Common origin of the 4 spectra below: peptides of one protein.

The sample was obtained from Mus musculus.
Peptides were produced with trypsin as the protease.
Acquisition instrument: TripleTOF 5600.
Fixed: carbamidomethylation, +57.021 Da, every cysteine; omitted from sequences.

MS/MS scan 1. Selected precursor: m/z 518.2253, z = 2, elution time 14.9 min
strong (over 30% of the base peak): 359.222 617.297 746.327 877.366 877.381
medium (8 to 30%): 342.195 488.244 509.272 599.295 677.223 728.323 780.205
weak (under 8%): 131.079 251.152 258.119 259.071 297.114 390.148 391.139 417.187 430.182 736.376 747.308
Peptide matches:
- SAMEEEPSR | 99%
Fragment annotation: y4 (488.244); y5 (617.297); y6 (746.327); y7 (877.366); y6-H2O (728.323); y7-H2O++ (430.182); a2 (131.079)

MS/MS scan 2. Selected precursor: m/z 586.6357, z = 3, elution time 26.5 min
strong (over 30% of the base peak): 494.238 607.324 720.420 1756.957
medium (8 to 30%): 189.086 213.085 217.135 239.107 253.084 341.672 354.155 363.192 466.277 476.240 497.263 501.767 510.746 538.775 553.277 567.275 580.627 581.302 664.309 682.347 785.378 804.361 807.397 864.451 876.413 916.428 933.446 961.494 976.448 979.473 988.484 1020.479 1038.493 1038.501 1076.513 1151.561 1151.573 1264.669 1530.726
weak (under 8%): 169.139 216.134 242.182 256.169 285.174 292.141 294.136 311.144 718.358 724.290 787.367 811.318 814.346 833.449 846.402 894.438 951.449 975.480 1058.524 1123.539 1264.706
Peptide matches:
- KVTHDTPDGSILMSTR | 99%
Fragment annotation: y3 (363.192); y4 (494.238); y5 (607.324); y6 (720.420); y8 (864.451); y9 (979.473); y10++ (538.775); y14 (1530.726); b4 (466.277); b5 (581.302); b6 (682.347); b8 (894.438); b9 (951.449); b10 (1038.493); b11 (1151.573); b12 (1264.669); y4-NH3++ (239.107); y9-H2O (961.494); y10-H2O (1058.524); b8-H2O (876.413); b9-H2O (933.446); b10-H2O (1020.479); b10-H2O++ (510.746); b11-H2O++ (567.275); p-H2O+++ (580.627); ST internal (189.086); PD internal (213.085)

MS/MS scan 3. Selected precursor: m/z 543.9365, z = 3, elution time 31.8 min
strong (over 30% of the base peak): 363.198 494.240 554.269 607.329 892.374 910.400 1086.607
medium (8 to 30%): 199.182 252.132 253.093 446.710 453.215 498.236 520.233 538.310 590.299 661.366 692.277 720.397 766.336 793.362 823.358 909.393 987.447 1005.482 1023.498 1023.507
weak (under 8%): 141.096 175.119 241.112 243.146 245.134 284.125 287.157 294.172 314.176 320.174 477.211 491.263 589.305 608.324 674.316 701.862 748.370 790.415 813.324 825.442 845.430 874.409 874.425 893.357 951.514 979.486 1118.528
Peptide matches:
- VTHDTPDGSILMSTR | 99%
Fragment annotation: y1 (175.119); y3 (363.198); y4 (494.240); y5 (607.329); y6 (720.397); y9 (979.486); y11++ (589.305); b4 (453.215); b7 (766.336); b8 (823.358); b9 (910.400); y4-NH3 (477.211); y5-NH3 (590.299); y7-NH3 (790.415); b3-H2O (320.174); b9-H2O (892.374); LM internal (245.134); HD internal (253.093)

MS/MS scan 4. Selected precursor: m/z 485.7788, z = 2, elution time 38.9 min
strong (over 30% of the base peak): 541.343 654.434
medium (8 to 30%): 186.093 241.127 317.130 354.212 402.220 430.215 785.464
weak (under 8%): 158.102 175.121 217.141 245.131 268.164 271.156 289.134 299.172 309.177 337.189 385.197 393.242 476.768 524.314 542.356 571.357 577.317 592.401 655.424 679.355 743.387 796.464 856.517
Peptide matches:
- GGAMLGPLVR | 99%
Fragment annotation: y1 (175.121); y5 (541.343); y6 (654.434); y7++ (393.242); y8 (856.517); b4 (317.130); b5 (430.215); b8-H2O (679.355); a4 (289.134); a5 (402.220)

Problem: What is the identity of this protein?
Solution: Solute carrier family 22 member 12 (Slc22a12, Q8CFZ5).

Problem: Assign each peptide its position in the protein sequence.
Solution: SAMEEEPSR (322-330), GGAMLGPLVR (478-487), KVTHDTPDGSILMSTR (537-552), VTHDTPDGSILMSTR (538-552).

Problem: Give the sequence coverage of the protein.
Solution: Coverage: 35 of 553 residues, 6%.